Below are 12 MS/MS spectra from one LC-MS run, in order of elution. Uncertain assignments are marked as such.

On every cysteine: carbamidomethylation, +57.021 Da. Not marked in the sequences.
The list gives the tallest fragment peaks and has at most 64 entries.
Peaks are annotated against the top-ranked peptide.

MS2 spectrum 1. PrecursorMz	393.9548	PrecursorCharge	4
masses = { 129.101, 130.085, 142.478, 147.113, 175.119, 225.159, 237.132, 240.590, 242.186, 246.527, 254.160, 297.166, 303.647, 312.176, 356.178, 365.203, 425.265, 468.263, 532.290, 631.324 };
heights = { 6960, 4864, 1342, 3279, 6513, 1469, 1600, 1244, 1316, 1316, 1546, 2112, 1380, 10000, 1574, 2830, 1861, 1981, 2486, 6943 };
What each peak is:
ion	m/z
y1 +R	175.12
y2 +H	312.18
y3 +I	425.27
y8^2	468.26
y9^2 +Q	532.29
b2 +KL	242.19
b11^2	631.32
b2-NH3	225.16
int(RP)	254.16
Peptide call: KLS(+79.97)TQDRPAAIHR, probability 70% / KLST(+79.97)QDRPAAIHR, probability 20%
These differ only in where the modification sits.
From protein: Protein cordon-bleu (COBL, O75128)
Protein positions: 960-972
Measured neutral mass: 1571.790 Da

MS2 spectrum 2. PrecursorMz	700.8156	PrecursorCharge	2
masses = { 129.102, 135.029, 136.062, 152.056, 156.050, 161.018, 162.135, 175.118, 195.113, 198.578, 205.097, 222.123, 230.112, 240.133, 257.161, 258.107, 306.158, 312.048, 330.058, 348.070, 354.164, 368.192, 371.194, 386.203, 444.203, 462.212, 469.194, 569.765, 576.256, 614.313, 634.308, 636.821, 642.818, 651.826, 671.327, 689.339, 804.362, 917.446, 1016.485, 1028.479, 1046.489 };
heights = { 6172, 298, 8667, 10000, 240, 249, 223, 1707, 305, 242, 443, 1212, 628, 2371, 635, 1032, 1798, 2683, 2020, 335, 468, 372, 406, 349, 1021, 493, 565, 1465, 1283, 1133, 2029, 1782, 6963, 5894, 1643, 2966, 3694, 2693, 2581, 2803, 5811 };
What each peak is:
ion	m/z
y1 +R	175.12
y2 +M	306.16
b2 +KQ	257.16
b3 +E	386.20
b5 +LD	614.31
y4-H3PO4	462.21
y5-H3PO4	576.26
y6-H3PO4	689.34
y7-H3PO4	804.36
y8-H3PO4	917.45
y9-H3PO4	1046.49
b2-NH3	240.13
b3-H2O	368.19
p-H3PO4^2	651.83
int(QEL)	371.19
Peptide call: KQELDLNSS(+79.97)MR, probability 65% / KQELDLNS(+79.97)SMR, probability 35%
These differ only in where the modification sits.
From protein: Protein PALS1 (PALS1, Q8N3R9)
Protein positions: 76-86
Measured neutral mass: 1399.617 Da

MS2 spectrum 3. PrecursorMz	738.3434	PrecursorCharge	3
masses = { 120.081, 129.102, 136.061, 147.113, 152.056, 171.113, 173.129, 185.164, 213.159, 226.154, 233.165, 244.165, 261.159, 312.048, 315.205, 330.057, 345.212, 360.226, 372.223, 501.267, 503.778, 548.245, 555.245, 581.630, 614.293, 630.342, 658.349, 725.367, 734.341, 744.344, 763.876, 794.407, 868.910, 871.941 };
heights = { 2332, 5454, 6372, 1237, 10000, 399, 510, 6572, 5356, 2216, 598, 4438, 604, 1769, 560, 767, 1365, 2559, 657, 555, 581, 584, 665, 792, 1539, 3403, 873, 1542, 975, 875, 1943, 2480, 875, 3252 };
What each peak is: no ion series assigned
Peptide call: unassigned
Measured neutral mass: 2212.008 Da

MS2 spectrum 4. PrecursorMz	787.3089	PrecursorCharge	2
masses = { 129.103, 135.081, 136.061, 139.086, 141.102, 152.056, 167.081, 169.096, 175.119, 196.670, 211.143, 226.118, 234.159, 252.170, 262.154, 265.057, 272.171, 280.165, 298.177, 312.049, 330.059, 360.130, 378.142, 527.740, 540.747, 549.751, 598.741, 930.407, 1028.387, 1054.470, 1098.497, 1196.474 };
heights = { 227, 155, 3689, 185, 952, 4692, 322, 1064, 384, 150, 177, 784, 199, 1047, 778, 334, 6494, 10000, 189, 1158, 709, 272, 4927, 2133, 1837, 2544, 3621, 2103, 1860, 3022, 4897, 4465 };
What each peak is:
ion	m/z
y1 +R	175.12
y2 +P	272.17
y9	1028.39
y11 +PA	1196.47
y11^2	598.74
b2 +S(+79.97)P	265.06
b3 +L	378.14
y9-H3PO4	930.41
y11-H3PO4	1098.50
y11-H3PO4^2	549.75
b2-H3PO4	167.08
b3-H3PO4	280.17
b3-H2O	360.13
int(PA-CO)	141.10
int(PA)	169.10
int(PL)	211.14
int(PAG)	226.12
Peptide call: S(+79.97)PLPAGPSSCTS(+79.97)PR, probability 80%
Measured neutral mass: 1572.603 Da

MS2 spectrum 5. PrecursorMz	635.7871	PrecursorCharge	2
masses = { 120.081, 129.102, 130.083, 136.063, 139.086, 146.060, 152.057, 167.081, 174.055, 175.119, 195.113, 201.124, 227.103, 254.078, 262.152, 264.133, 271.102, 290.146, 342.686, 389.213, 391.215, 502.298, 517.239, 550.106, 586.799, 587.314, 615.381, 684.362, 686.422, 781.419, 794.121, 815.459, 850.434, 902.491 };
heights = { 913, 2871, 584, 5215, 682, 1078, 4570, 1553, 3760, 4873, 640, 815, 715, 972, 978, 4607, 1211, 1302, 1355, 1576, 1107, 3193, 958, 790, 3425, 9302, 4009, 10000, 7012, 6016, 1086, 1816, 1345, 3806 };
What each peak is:
ion	m/z
y1 +R	175.12
y2 +D	290.15
y3 +V	389.21
y4 +L	502.30
y5 +L	615.38
y6 +A	686.42
y7 +E	815.46
y8 +S	902.49
b3-H3PO4	271.10
p-H3PO4^2	586.80
Peptide call: S(+79.97)NSSEALLVDR, probability 80% / SNS(+79.97)SEALLVDR, probability 15%
These differ only in where the modification sits.
From protein: Coiled-coil domain-containing protein 120 (CCDC120, Q96HB5)
Protein positions: 358-368
Measured neutral mass: 1269.560 Da

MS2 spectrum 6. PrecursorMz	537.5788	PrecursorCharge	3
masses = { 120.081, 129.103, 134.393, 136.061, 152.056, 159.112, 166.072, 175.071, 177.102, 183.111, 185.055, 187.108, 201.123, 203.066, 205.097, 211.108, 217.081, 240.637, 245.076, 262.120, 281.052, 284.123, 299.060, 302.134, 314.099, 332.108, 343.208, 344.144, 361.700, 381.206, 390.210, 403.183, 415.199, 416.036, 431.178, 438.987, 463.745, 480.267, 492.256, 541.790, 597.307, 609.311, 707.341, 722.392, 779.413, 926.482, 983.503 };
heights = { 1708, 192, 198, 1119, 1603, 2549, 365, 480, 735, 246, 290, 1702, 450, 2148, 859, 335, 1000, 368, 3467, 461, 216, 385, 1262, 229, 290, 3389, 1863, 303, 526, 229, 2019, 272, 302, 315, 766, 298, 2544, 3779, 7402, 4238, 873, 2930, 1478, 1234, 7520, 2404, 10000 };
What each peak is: no ion series assigned
Peptide call: unidentified
Measured neutral mass: 1609.715 Da

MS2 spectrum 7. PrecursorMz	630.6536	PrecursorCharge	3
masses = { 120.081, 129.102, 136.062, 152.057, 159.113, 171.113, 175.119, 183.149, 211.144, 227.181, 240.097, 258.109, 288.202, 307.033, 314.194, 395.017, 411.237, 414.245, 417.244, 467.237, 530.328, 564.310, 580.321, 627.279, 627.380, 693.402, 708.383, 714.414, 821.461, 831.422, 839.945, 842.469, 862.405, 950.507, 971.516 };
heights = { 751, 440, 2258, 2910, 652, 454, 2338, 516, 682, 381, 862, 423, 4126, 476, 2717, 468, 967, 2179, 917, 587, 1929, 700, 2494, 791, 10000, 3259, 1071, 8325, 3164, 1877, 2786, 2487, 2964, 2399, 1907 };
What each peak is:
ion	m/z
y1 +R	175.12
y2 +L	288.20
y3 +E	417.24
y4 +L	530.33
y5 +P	627.38
y5^2	314.19
y6 +S	714.41
y7 +Q	842.47
y8 +E	971.52
b2 +LG	171.11
b4 +SR	414.25
y15-H3PO4^2	839.95
b6-H3PO4	580.32
b7-H3PO4	693.40
b8-H3PO4	821.46
b8-H3PO4^2	411.24
b9-H3PO4	950.51
int(PL-CO)	183.15
int(PL)	211.14
int(QE-H2O)	240.10
int(QE)	258.11
Peptide call: LGSRPS(+79.97)LQEQSPLELR, probability 90% / LGS(+79.97)RPSLQEQSPLELR, probability 5%
These differ only in where the modification sits.
Modified residues: phosphorylation on S6
Error: -1.0 ppm
Backbone bonds with an ion: 10 of 15
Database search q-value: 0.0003
From protein: Xin actin-binding repeat-containing protein 1 (XIRP1, Q702N8)
Protein positions: 203-218
Measured neutral mass: 1888.939 Da

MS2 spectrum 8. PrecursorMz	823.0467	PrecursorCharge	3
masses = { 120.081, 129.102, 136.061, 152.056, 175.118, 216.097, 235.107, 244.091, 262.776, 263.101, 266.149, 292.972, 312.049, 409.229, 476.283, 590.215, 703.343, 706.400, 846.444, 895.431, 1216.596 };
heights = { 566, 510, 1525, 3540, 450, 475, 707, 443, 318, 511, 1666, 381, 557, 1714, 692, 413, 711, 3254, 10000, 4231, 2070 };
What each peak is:
ion	m/z
y1 +R	175.12
y3 +PH	409.23
y6 +PLS	706.40
y17^2	895.43
b2 +DF	263.10
y8-H2O	846.44
y12-H3PO4	1216.60
a2	235.11
int(TN)	216.10
int(NE)	244.09
int(APP)	266.15
int(PPAPL)	476.28
imm F	120.08
Peptide call: DFTNEAPPAPLPDAS(+79.97)ASPLSPHR, probability 75% / DFTNEAPPAPLPDASAS(+79.97)PLSPHR, probability 15%
These differ only in where the modification sits.
From protein: Myosin phosphatase Rho-interacting protein (MPRIP, Q6WCQ1)
Protein positions: 346-368
Measured neutral mass: 2466.118 Da

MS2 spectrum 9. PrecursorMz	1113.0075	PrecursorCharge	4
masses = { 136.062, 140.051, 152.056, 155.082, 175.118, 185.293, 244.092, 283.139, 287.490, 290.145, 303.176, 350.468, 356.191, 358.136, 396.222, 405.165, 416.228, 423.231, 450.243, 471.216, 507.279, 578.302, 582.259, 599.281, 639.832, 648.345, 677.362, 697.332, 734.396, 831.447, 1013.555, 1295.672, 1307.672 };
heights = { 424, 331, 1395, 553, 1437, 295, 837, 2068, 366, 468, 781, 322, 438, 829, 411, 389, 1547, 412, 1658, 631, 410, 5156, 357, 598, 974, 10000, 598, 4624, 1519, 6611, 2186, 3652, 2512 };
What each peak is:
ion	m/z
y1 +R	175.12
y2 +Q	303.18
y3 +F	450.24
y4 +Q	578.30
y5 +V	677.36
y6 +G	734.40
y7 +P	831.45
y7^2	416.23
y12^2	697.33
b2 +NE	244.09
b3 +N	358.14
b4 +L	471.22
b5 +Q	599.28
b12	1307.67
y9-H3PO4	1013.56
y9-H3PO4^2	507.28
y12-H3PO4	1295.67
y12-H3PO4^2	648.35
b5-NH3	582.26
int(GP)	155.08
int(PGQ)	283.14
int(NLQ)	356.19
int(QLGP)	396.22
Peptide call: NENLQLGPLGRDPPQECSTFSPTDSGEEPGQLS(+79.97)PGVQFQR, probability 90%
Modified residues: phosphorylation on S33
Error: -0.2 ppm
Backbone bonds with an ion: 13 of 39
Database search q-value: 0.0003
From protein: Cyclin-dependent kinase 18 (CDK18, Q07002)
Protein positions: 42-81
Measured neutral mass: 4448.001 Da

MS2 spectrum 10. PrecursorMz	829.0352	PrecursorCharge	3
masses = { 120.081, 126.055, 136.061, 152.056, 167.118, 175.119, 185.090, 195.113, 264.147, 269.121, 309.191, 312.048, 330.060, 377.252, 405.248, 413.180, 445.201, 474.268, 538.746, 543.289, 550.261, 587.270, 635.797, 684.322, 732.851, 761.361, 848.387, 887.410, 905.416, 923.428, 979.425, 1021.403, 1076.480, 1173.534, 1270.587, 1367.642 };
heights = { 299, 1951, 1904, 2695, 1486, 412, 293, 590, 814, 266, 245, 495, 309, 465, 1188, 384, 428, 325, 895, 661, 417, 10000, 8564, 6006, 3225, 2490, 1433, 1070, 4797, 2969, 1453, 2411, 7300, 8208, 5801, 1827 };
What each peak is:
ion	m/z
y1 +R	175.12
y6	761.36
y7 +S	848.39
y8 +M	979.43
y9 +P	1076.48
y9^2	538.75
y10 +P	1173.53
y10^2	587.27
y11 +P	1270.59
y11^2	635.80
y12 +P	1367.64
y12^2	684.32
y13^2 +P	732.85
b10	1021.40
b10-H3PO4	923.43
int(PP-CO)	167.12
int(SP)	185.09
int(PP)	195.11
int(PPPL)	405.25
Peptide call: GSSMSS(+79.97)PPPLPPPPPMSPSWSER, probability 45% / GSSMS(+79.97)SPPPLPPPPPMSPSWSER, probability 15% / GSS(+79.97)MSSPPPLPPPPPMSPSWSER, probability 15% / GS(+79.97)SMSSPPPLPPPPPMSPSWSER, probability 10%
These differ only in where the modification sits.
From protein: Isoform 2 of Synaptopodin (SYNPO, Q8N3V7-2)
Protein positions: 713-735
Measured neutral mass: 2484.084 Da

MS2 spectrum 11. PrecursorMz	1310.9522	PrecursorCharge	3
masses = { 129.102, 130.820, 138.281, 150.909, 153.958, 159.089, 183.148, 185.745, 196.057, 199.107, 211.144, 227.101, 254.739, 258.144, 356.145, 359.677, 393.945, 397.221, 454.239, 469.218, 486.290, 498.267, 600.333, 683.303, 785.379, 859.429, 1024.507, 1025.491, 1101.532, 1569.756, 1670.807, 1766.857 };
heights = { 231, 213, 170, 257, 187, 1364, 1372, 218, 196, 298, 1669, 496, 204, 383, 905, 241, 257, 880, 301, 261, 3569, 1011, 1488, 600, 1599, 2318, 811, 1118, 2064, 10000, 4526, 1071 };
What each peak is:
ion	m/z
y4	486.29
y5 +N	600.33
y8 +GAM	859.43
y10 +NQ	1101.53
y14	1569.76
y14^2	785.38
y15 +T	1670.81
y1-H2O	129.10
y2-H2O	258.14
b7-NH3	683.30
b10-H2O	1025.49
b17-H3PO4	1766.86
int(PL-CO)	183.15
int(TP)	199.11
int(PL)	211.14
int(PE)	227.10
int(PEE)	356.15
int(PLW)	397.22
int(PLWT)	498.27
imm W	159.09
Peptide call: SAGQENLETLKS(+79.97)PETQAPLWTPEEINQGAMNPLEK, probability 40% / SAGQENLET(+79.97)LKSPETQAPLWTPEEINQGAMNPLEK, probability 10% / S(+79.97)AGQENLETLKSPETQAPLWTPEEINQGAMNPLEK, probability 5% / SAGQENLETLKSPET(+79.97)QAPLWTPEEINQGAMNPLEK, probability 5%
These differ only in where the modification sits.
Measured neutral mass: 3929.835 Da

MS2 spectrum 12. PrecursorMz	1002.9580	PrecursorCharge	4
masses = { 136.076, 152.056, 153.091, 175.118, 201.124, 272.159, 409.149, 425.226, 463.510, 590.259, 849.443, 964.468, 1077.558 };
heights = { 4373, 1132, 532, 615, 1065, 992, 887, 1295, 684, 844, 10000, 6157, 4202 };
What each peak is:
ion	m/z
y7	849.44
y7^2	425.23
y8 +D	964.47
y9 +L	1077.56
b3 +VQT(+79.97)	409.15
int(SL)	201.12
int(PNYQS)	590.26
imm Y	136.08
Peptide call: VQT(+79.97)PPWHPPGAPS(+79.97)PGLLQDSDSLSGSYLDPNYQSIK, probability 25% / VQT(+79.97)PPWHPPGAPSPGLLQDSDSLS(+79.97)GSYLDPNYQSIK, probability 5% / VQT(+79.97)PPWHPPGAPSPGLLQDSDS(+79.97)LSGSYLDPNYQSIK, probability 5% / VQT(+79.97)PPWHPPGAPSPGLLQDS(+79.97)DSLSGSYLDPNYQSIK, probability 5%
These differ only in where the modification sits.
Measured neutral mass: 4007.803 Da

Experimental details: Species of origin: Homo sapiens. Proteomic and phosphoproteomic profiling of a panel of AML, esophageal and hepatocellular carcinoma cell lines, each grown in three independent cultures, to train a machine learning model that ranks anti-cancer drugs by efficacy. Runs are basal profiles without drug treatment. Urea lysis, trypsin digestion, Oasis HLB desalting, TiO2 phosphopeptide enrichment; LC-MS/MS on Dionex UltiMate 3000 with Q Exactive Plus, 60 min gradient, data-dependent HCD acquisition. Proteins were subjected to digestion with trypsin. Mass spectrometer used: Q Exactive Plus.